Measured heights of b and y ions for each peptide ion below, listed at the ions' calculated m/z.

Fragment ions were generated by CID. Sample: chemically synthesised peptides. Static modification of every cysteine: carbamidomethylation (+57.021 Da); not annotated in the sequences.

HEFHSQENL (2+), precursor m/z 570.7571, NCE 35
(246.145 | 0.020) <y2>; (267.109 | 0.036) <b2>; (319.638 | 0.005) <b5++>; (375.187 | 0.030) <y3>; (383.667 | 0.024) <b6++>; (414.177 | 0.028) <b3>
(437.706 | 0.002) <y7++>; (448.188 | 0.154) <b7++>; (503.246 | 0.019) <y4>; (505.210 | 1.000) <b8++>; (551.236 | 0.110) <b4>; (590.278 | 0.030) <y5>
(638.268 | 0.036) <b5>; (727.337 | 0.012) <y6>; (766.327 | 0.057) <b6>; (874.405 | 0.040) <y7>; (895.369 | 0.081) <b7>; (1003.448 | 0.021) <y8>
(1009.412 | 0.004) <b8>

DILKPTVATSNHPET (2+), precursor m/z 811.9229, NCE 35
(229.118 | 0.006) <b2>; (249.108 | 0.001) <y2>; (342.202 | 0.043) <b3>; (346.161 | 0.077) <y3>; (384.237 | 0.001) <b7++>; (393.175 | 0.001) <y7++>
(428.693 | 0.001) <y8++>; (470.279 | 0.012) <b9++>; (470.297 | 0.012) <b4>; (478.228 | 0.001) <y9++>; (483.220 | 0.015) <y4>; (513.795 | 0.001) <b10++>
(528.751 | 0.001) <y10++>; (567.350 | 0.011) <b5>; (570.817 | 0.001) <b11++>; (577.278 | 0.015) <y11++>; (597.263 | 0.011) <y5>; (639.346 | 0.057) <b12++>
(641.325 | 0.134) <y12++>; (668.398 | 0.005) <b6>; (684.295 | 0.033) <y6>; (687.872 | 0.011) <b13++>; (697.867 | 0.057) <y13++>; (752.394 | 0.112) <b14++>
(754.409 | 0.081) <y14++>; (767.466 | 0.035) <b7>; (785.342 | 0.059) <y7>; (838.503 | 0.025) <b8>; (856.380 | 0.107) <y8>; (939.551 | 0.016) <b9>
(955.448 | 0.018) <y9>; (1026.583 | 0.006) <b10>; (1056.496 | 0.022) <y10>; (1140.626 | 0.032) <b11>; (1153.548 | 1.000) <y11>; (1277.685 | 0.161) <b12>
(1281.643 | 0.037) <y12>; (1374.738 | 0.001) <b13>; (1394.727 | 0.009) <y13>

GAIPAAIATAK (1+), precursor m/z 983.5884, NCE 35
(319.198 | 0.026) <y3>; (339.203 | 0.029) <b4>; (390.235 | 0.161) <y4>; (410.240 | 0.033) <b5>; (481.277 | 0.223) <b6>; (503.319 | 0.111) <y5>
(574.356 | 0.108) <y6>; (594.361 | 0.127) <b7>; (645.393 | 0.010) <y7>; (665.398 | 0.210) <b8>; (742.446 | 1.000) <y8>; (766.446 | 0.163) <b9>
(837.483 | 0.218) <b10>; (855.530 | 0.100) <y9>; (926.567 | 0.006) <y10>

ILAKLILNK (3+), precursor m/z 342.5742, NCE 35
(131.081 | 0.001) <y2++>; (147.113 | 0.008) <y1>; (187.624 | 0.003) <y3++>; (227.175 | 0.140) <b2>; (244.166 | 0.012) <y4++>; (261.156 | 0.014) <y2>
(270.199 | 0.006) <b5++>; (298.213 | 0.005) <b3>; (300.708 | 0.016) <y5++>; (326.741 | 0.016) <b6++>; (364.755 | 0.014) <y6++>; (374.240 | 0.045) <y3>
(383.283 | 0.007) <b7++>; (400.274 | 1.000) <y7++>; (426.307 | 0.013) <b4>; (440.305 | 0.004) <b8++>; (456.816 | 0.448) <y8++>; (487.324 | 0.011) <y4>
(539.392 | 0.012) <b5>; (600.408 | 0.022) <y5>; (652.476 | 0.004) <b6>; (728.503 | 0.002) <y6>; (765.560 | 0.001) <b7>

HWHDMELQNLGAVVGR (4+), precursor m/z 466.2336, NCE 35
(154.406 | 0.001) <b3+++>; (166.108 | 0.005) <y3++>; (175.119 | 0.010) <y1>; (215.642 | 0.064) <y4++>; (231.106 | 0.004) <b3++>; (232.140 | 0.083) <y2>
(236.429 | 0.001) <b5+++>; (251.161 | 0.031) <y5++>; (279.672 | 0.056) <y6++>; (288.619 | 0.009) <b4++>; (317.138 | 0.002) <b7+++>; (324.146 | 0.002) <b2>
(331.209 | 0.351) <y3>; (336.214 | 0.031) <y7++>; (354.140 | 0.004) <b5++>; (359.824 | 0.018) <b8+++>; (393.235 | 0.018) <y8++>; (397.838 | 0.185) <b9+++>
(418.661 | 0.008) <b6++>; (430.277 | 0.247) <y4>; (435.533 | 0.685) <b10+++>; (454.540 | 0.475) <b11+++>; (457.264 | 0.173) <y9++>; (461.204 | 0.001) <b3>
(475.203 | 0.012) <b7++>; (478.219 | 0.314) <b12+++>; (501.314 | 0.110) <y5>; (511.242 | 0.442) <b13+++>; (513.806 | 0.006) <y10++>; (539.232 | 0.049) <b8++>
(544.265 | 0.158) <b14+++>; (558.336 | 0.631) <y6>; (563.272 | 0.012) <b15+++>; (575.623 | 0.005) <y15+++>; (576.231 | 0.007) <b4>; (596.254 | 1.000) <b9++>
(643.848 | 0.006) <y12++>; (652.796 | 0.198) <b10++>; (671.420 | 0.011) <y7>; (681.306 | 0.358) <b11++>; (701.361 | 0.003) <y13++>; (707.272 | 0.007) <b5>
(716.825 | 0.477) <b12++>; (766.359 | 0.092) <b13++>; (785.463 | 0.007) <y8>; (836.314 | 0.002) <b6>; (844.404 | 0.001) <b15++>; (913.521 | 0.001) <y9>
(949.398 | 0.001) <b7>; (1077.457 | 0.001) <b8>

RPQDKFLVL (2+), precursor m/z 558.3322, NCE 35
(231.170 | 0.086) <y2>; (249.127 | 0.001) <b4++>; (254.161 | 0.119) <b2>; (310.213 | 0.001) <y5++>; (313.174 | 0.002) <b5++>; (344.254 | 0.005) <y3>
(382.220 | 0.077) <b3>; (386.709 | 0.038) <b6++>; (443.251 | 0.234) <b7++>; (480.282 | 0.025) <y8++>; (491.323 | 0.007) <y4>; (492.785 | 1.000) <b8++>
(497.247 | 0.158) <b4>; (619.418 | 0.045) <y5>; (625.342 | 0.152) <b5>; (734.445 | 0.005) <y6>; (772.410 | 0.122) <b6>; (862.503 | 0.003) <y7>
(885.494 | 0.228) <b7>; (959.556 | 0.015) <y8>; (984.562 | 0.007) <b8>

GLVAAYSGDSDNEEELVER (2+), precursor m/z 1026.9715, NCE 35
(304.162 | 0.135) <y2>; (341.218 | 0.029) <b4>; (403.230 | 0.257) <y3>; (412.255 | 0.176) <b5>; (516.314 | 0.314) <y4>; (575.319 | 0.290) <b6>
(610.276 | 0.008) <y10++>; (645.357 | 0.255) <y5>; (662.351 | 0.224) <b7>; (696.300 | 0.013) <y12++>; (719.372 | 0.069) <b8>; (739.816 | 0.024) <y13++>
(774.399 | 0.252) <y6>; (821.347 | 0.125) <y14++>; (834.399 | 0.180) <b9>; (856.866 | 0.147) <y15++>; (892.384 | 0.347) <y16++>; (903.442 | 0.187) <y7>
(921.431 | 0.113) <b10>; (941.919 | 0.151) <y17++>; (998.461 | 0.002) <y18++>; (1017.485 | 0.277) <y8>; (1036.458 | 0.018) <b11>; (1132.512 | 0.315) <y9>
(1150.501 | 0.050) <b12>; (1219.544 | 0.443) <y10>; (1279.544 | 0.125) <b13>; (1334.571 | 0.296) <y11>; (1391.592 | 0.959) <y12>; (1408.586 | 0.103) <b14>
(1478.624 | 1.000) <y13>; (1537.629 | 0.142) <b15>; (1641.688 | 0.468) <y14>; (1650.713 | 0.174) <b16>; (1712.725 | 0.130) <y15>; (1749.781 | 0.182) <b17>
(1783.762 | 0.032) <y16>; (1878.824 | 0.058) <b18>; (1882.830 | 0.001) <y17>

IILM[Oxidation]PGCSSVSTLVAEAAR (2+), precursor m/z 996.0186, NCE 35
(317.193 | 0.027) <y3>; (340.259 | 0.036) <b3>; (446.236 | 0.034) <y4>; (459.256 | 0.027) <y9++>; (487.295 | 0.158) <b4>; (517.273 | 0.127) <y5>
(552.306 | 0.002) <y11++>; (584.348 | 0.006) <b5>; (595.822 | 0.005) <y12++>; (616.341 | 0.091) <y6>; (641.369 | 0.013) <b6>; (704.348 | 0.008) <y14++>
(729.425 | 0.044) <y7>; (752.875 | 0.530) <y15++>; (801.400 | 0.046) <b7>; (826.393 | 0.369) <y16++>; (830.473 | 0.049) <y8>; (882.935 | 0.211) <y17++>
(888.432 | 0.025) <b8>; (917.505 | 0.198) <y9>; (939.477 | 0.014) <y18++>; (975.464 | 0.017) <b9>; (1016.573 | 0.055) <y10>; (1074.532 | 0.042) <b10>
(1103.605 | 0.091) <y11>; (1161.564 | 0.013) <b11>; (1190.638 | 0.130) <y12>; (1262.612 | 0.013) <b12>; (1350.668 | 0.038) <y13>; (1375.696 | 0.020) <b13>
(1407.690 | 0.032) <y14>; (1474.764 | 0.039) <b14>; (1504.742 | 1.000) <y15>; (1545.802 | 0.011) <b15>; (1651.778 | 0.028) <y16>; (1674.844 | 0.011) <b16>
(1745.881 | 0.004) <b17>; (1764.862 | 0.005) <y17>; (1816.918 | 0.014) <b18>; (1877.946 | 0.001) <y18>

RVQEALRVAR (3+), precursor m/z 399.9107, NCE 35
(123.582 | 0.001) <y2++>; (173.116 | 0.005) <y3++>; (175.119 | 0.109) <y1>; (192.621 | 0.008) <b3++>; (246.156 | 0.047) <y2>; (251.166 | 0.011) <y4++>
(256.177 | 0.044) <b2>; (257.143 | 0.030) <b4++>; (292.661 | 0.024) <b5++>; (307.708 | 0.022) <y5++>; (343.227 | 1.000) <y6++>; (345.224 | 0.165) <y3>
(349.203 | 0.003) <b6++>; (384.235 | 0.098) <b3>; (407.748 | 0.015) <y7++>; (427.254 | 0.131) <b7++>; (471.778 | 0.136) <y8++>; (476.788 | 0.050) <b8++>
(501.326 | 0.003) <y4>; (512.307 | 0.127) <b9++>; (513.278 | 0.457) <b4>; (521.312 | 0.457) <y9++>; (584.315 | 0.134) <b5>; (614.410 | 0.004) <y5>
(685.447 | 0.002) <y6>; (697.399 | 0.033) <b6>; (814.489 | 0.003) <y7>; (942.548 | 0.002) <y8>

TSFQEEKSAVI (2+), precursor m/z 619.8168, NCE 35
(189.087 | 0.004) <b2>; (231.170 | 0.085) <y2>; (259.171 | 0.011) <y5++>; (302.207 | 0.006) <y3>; (336.155 | 0.014) <b3>; (388.213 | 0.011) <y7++>
(389.239 | 0.016) <y4>; (425.701 | 0.003) <b7++>; (452.243 | 0.005) <y8++>; (464.214 | 0.060) <b4>; (469.217 | 0.014) <b8++>; (504.735 | 0.252) <b9++>
(517.334 | 0.049) <y5>; (525.777 | 0.121) <y9++>; (554.269 | 1.000) <b10++>; (569.293 | 0.007) <y10++>; (593.257 | 0.076) <b5>; (646.377 | 0.041) <y6>
(722.299 | 0.212) <b6>; (775.420 | 0.058) <y7>; (850.394 | 0.073) <b7>; (903.478 | 0.032) <y8>; (937.426 | 0.025) <b8>; (1008.463 | 0.445) <b9>
(1050.547 | 0.017) <y9>; (1107.532 | 0.197) <b10>; (1137.579 | 0.001) <y10>

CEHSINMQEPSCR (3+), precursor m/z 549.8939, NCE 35
(168.078 | 0.001) <y2++>; (175.119 | 0.011) <y1>; (211.594 | 0.005) <y3++>; (214.073 | 0.001) <b3++>; (260.121 | 0.235) <y4++>; (290.081 | 0.008) <b2>
(314.131 | 0.004) <b5++>; (324.642 | 0.018) <y5++>; (335.150 | 0.015) <y2>; (371.153 | 0.031) <b6++>; (388.671 | 0.063) <y6++>; (422.182 | 0.102) <y3>
(427.139 | 0.020) <b3>; (436.673 | 0.120) <b7++>; (454.192 | 0.079) <y7++>; (500.702 | 0.493) <b8++>; (511.213 | 0.039) <y8++>; (514.171 | 0.030) <b4>
(519.234 | 1.000) <y4>; (565.224 | 0.787) <b9++>; (567.755 | 0.008) <y9++>; (611.271 | 0.006) <y10++>; (613.750 | 0.020) <b10++>; (627.255 | 0.062) <b5>
(648.277 | 0.370) <y5>; (657.266 | 0.009) <b11++>; (679.801 | 0.007) <y11++>; (737.281 | 0.014) <b12++>; (741.298 | 0.126) <b6>; (744.322 | 0.002) <y12++>
(776.336 | 0.072) <y6>; (872.339 | 0.089) <b7>; (907.376 | 0.005) <y7>; (1000.398 | 0.050) <b8>; (1021.419 | 0.001) <y8>; (1129.440 | 0.105) <b9>

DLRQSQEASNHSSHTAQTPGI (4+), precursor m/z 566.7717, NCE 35
(189.123 | 0.033) <y2>; (193.113 | 0.003) <b3++>; (229.118 | 0.025) <b2>; (257.143 | 0.007) <b4++>; (286.176 | 1.000) <y3>; (300.659 | 0.026) <b5++>
(364.688 | 0.051) <b6++>; (379.188 | 0.007) <y11+++>; (385.219 | 0.019) <b3>; (387.224 | 0.065) <y4>; (412.717 | 0.026) <y8++>; (417.202 | 0.013) <y12+++>
(422.866 | 0.008) <b11+++>; (429.209 | 0.109) <b7++>; (446.213 | 0.025) <y13+++>; (456.233 | 0.100) <y9++>; (464.728 | 0.096) <b8++>; (499.749 | 0.072) <y10++>
(512.906 | 0.221) <y15+++>; (513.278 | 0.221) <b4>; (515.282 | 0.204) <y5>; (526.573 | 0.033) <b14+++>; (555.592 | 0.299) <y16+++>; (560.256 | 0.004) <b15+++>
(583.935 | 0.028) <b16+++>; (584.603 | 0.028) <y17+++>; (586.320 | 0.018) <y6>; (600.310 | 0.050) <b5>; (625.300 | 0.020) <y12++>; (627.289 | 0.599) <y18+++>
(633.795 | 0.025) <b11++>; (668.816 | 0.054) <y13++>; (677.311 | 0.015) <b12++>; (679.323 | 0.216) <y19+++>; (687.367 | 0.167) <y7>; (692.654 | 0.102) <b19+++>
(704.334 | 0.078) <y14++>; (720.827 | 0.027) <b13++>; (728.369 | 0.080) <b6>; (768.856 | 0.088) <y15++>; (789.356 | 0.032) <b14++>; (824.426 | 0.011) <y8>
(832.885 | 0.008) <y16++>; (839.880 | 0.009) <b15++>; (857.411 | 0.024) <b7>; (875.399 | 0.040) <b16++>; (876.401 | 0.022) <y17++>; (911.458 | 0.002) <y9>
(928.448 | 0.011) <b8>; (939.428 | 0.065) <b17++>; (940.430 | 0.031) <y18++>; (989.952 | 0.011) <b18++>; (998.490 | 0.001) <y10>; (1018.481 | 0.003) <y19++>
(1038.478 | 0.001) <b19++>; (1129.523 | 0.001) <b10>; (1135.549 | 0.001) <y11>; (1249.592 | 0.001) <y12>; (1266.582 | 0.001) <b11>